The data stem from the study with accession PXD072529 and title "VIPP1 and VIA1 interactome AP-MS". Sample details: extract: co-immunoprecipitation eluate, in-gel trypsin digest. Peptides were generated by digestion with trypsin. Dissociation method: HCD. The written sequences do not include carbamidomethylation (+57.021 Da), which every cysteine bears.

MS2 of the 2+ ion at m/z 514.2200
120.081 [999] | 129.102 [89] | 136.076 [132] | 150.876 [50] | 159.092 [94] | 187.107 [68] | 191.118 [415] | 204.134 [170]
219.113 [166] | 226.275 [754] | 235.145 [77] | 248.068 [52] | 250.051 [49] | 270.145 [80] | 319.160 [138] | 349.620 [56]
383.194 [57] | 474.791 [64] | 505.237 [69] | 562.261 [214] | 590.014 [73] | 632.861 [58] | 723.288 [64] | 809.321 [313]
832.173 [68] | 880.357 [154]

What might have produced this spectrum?
FASCGWDGK, 99%

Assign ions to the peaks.
120.081 -> imm F; 129.102 -> y1-H2O; 159.092 -> imm W; 187.107 -> y2-NH3; 191.118 -> a2; 204.134 -> y2; 219.113 -> b2; 248.068 -> int. SC; 319.160 -> y3; 505.237 -> y4; 562.261 -> y5; 809.321 -> y7; 880.357 -> y8

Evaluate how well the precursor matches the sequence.
Theoretical m/z = 514.2187, thus error = +2.5 ppm.

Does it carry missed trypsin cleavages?
Zero.

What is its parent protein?
Ribosome biogenesis protein WDR12 homolog (CHLREDRAFT_128420, A8IR43, Chlamydomonas reinhardtii), residues 220 to 228; number of other genes with the same peptide: 1.

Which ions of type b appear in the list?
b2.